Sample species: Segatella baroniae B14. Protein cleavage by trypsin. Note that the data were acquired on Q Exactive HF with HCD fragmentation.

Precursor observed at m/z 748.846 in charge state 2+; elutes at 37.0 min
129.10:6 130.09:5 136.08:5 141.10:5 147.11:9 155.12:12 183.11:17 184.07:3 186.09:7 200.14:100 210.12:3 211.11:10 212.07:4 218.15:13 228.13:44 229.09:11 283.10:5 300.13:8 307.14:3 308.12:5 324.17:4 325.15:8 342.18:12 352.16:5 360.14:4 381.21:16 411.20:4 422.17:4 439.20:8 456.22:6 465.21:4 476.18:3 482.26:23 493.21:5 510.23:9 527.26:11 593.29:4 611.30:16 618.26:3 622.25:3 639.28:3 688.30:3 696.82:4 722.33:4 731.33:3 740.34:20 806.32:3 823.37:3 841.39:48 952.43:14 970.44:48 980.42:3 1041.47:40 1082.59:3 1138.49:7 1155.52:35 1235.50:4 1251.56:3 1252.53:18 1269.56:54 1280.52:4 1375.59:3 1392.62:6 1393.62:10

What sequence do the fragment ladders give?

The 2+ precursor at m/z 748.846 corresponds to a neutral mass of 1495.677 Da.

y ladder as read from the C-terminus, with water plus a proton (19.018) as the base:
y1 147.11: +128.09 = K
y2 218.15: +71.04 = A
y3 381.21: +163.06 = Y
y4 482.26: +101.05 = T
y5 611.30: +129.04 = E
y6 740.34: +129.04 = E
y7 841.39: +101.05 = T
y8 970.44: +129.05 = E
y9 1041.47: +71.03 = A
y10 1155.52: +114.05 = N
y11 1269.56: +114.04 = N
Step from the final y ion to the whole peptide (MH+): 227.12 = tentatively A + R, or L/I + N, or Q + V, order unknown

b series (read from the N-terminus; start 1.007, a proton):
b2 228.13: +227.12 = tentatively A + R, or L/I + N, or Q + V, order unknown
b3 342.18: +114.05 = N
b4 456.22: +114.04 = N
b5 527.26: +71.04 = A

Combined: [227.12]NNAETEETYAK. These steps give only the mass of each gap.

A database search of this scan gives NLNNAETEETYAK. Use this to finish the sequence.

227.12 Da is NL, whose residues add up to 227.127.
The peptide's calculated mass is 1495.679 Da.

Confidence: very strong
Fragment ions: 129.10 = y1-H2O | 130.09 = y1-NH3 | 136.08 = immonium Y | 147.11 = y1 | 186.09 = int NA | 200.14 = a2 | 210.12 = b2-H2O | 211.11 = b2-NH3 | 218.15 = y2 | 228.13 = b2 | 229.09 = int NN | 300.13 = int NNA | 324.17 = b3-H2O | 325.15 = b3-NH3 | 342.18 = b3 | 360.14 = int ETE | 381.21 = y3 | 439.20 = b4-NH3 | 456.22 = b4 | 482.26 = y4 | 510.23 = b5-NH3 | 527.26 = b5 | 593.29 = y5-H2O | 611.30 = y5 | 639.28 = b6-NH3 | 722.33 = y6-H2O | 740.34 = y6 | 841.39 = y7 | 952.43 = y8-H2O | 970.44 = y8 | 1041.47 = y9 | 1138.49 = y10-NH3 | 1155.52 = y10 | 1251.56 = y11-H2O | 1252.53 = y11-NH3 | 1269.56 = y11